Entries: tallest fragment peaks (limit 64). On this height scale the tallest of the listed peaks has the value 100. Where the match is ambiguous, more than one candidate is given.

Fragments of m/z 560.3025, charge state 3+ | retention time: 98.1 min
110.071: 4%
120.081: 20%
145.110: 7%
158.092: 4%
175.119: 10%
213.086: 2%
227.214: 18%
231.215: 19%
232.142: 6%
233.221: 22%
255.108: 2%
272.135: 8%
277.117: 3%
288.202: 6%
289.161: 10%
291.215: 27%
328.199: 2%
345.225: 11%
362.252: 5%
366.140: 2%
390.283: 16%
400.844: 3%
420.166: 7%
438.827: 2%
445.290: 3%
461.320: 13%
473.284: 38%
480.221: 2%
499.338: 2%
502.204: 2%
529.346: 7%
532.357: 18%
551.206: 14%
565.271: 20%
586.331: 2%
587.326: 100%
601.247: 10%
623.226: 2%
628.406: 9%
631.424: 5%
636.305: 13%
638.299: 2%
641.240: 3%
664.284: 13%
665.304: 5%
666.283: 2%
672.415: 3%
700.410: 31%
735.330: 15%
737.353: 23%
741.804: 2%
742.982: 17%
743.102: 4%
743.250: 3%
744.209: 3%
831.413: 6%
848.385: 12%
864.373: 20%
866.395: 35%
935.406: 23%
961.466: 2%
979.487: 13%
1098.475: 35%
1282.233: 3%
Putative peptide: (itraq4)-SLQNIIETAFENR [very high]
Formula: C70[13C]3H119N20[15N]O24; Bonds covered: 11 of 12; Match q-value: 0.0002; Species: Neisseria gonorrhoeae
Peaks accounted for: 120.081 F immonium, 145.110 cleaved tag, 158.092 y1-NH3, 175.119 y1, 232.142 b1, 272.135 y2-NH3, 277.117 FE internal, 289.161 y2, 345.225 b2, 445.290 a3, 473.284 b3, 565.271 y4, 587.326 b4, 636.305 y5, 672.415 a5, 700.410 b5, 737.353 y6, 848.385 y7-H2O, 866.395 y7, 961.466 y8-H2O, 979.487 y8

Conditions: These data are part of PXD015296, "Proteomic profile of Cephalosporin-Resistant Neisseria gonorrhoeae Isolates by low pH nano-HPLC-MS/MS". Sample species: Neisseria gonorrhoeae. Sample details: material: cells; medium: GC agar; time: 20 h growth; extract: whole-cell lysate, tryptic peptides; itraq channels: reference strain ATCC 49226 (114) and three cephalosporin-resistant clinical isolates (115, 116, 117). Protease for the digest: trypsin. What were the spectra measured on? Q Exactive.